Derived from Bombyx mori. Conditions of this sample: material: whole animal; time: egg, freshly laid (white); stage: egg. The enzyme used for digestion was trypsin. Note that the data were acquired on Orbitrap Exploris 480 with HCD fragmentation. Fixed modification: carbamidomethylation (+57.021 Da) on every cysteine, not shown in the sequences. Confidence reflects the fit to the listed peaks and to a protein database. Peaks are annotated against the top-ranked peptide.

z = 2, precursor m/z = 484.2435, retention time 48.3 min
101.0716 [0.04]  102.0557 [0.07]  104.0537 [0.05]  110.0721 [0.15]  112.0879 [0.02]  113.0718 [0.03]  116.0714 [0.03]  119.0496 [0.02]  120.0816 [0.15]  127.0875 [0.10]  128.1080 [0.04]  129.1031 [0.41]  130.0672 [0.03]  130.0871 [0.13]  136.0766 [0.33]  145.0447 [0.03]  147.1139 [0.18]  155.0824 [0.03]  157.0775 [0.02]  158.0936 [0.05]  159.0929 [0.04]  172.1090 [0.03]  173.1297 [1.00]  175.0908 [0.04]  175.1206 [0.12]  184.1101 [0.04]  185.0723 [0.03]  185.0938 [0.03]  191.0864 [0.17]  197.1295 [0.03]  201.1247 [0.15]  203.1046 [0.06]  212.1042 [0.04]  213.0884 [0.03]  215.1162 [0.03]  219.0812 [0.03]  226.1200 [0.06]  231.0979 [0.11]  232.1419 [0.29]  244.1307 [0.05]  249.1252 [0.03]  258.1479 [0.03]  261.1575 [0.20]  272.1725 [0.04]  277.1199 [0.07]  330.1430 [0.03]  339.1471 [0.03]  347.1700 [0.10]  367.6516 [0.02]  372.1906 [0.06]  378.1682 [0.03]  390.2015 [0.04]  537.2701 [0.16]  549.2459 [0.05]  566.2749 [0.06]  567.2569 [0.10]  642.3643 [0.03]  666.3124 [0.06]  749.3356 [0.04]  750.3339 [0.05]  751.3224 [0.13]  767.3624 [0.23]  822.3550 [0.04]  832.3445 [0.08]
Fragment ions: 147.1139 is y1, 261.1575 is y2, 390.2015 is y3, 537.2701 is y4, 666.3124 is y5, 767.3624 is y6, 201.1247 is b2, 129.1031 is y1-H2O, 130.0871 is y1-NH3, 244.1307 is y2-NH3, 372.1906 is y3-H2O, 750.3339 is y6-NH3, 173.1297 is a2, 203.1046 is int TE-CO, 213.0884 is int TE-H2O, 231.0979 is int TE, 249.1252 is int EF-CO, 277.1199 is int EF, 378.1682 is int TEF, 102.0557 is imm. E, 120.0816 is imm. F
Proposed sequence: SLTEFENK [firm, 99%]
Formula: C42H66N10O16
Theoretical neutral mass: 966.4658 Da
Share of listed intensity explained: 54%
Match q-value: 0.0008
Protein match: Nucleoporin Nup133/Nup155-like N-terminal domain-containing protein (A0A8R2R3M0)
Protein positions: 733-740
Organism: Bombyx mori
Observed mass: 966.472 Da
Order not shown by the fragments: S1-L2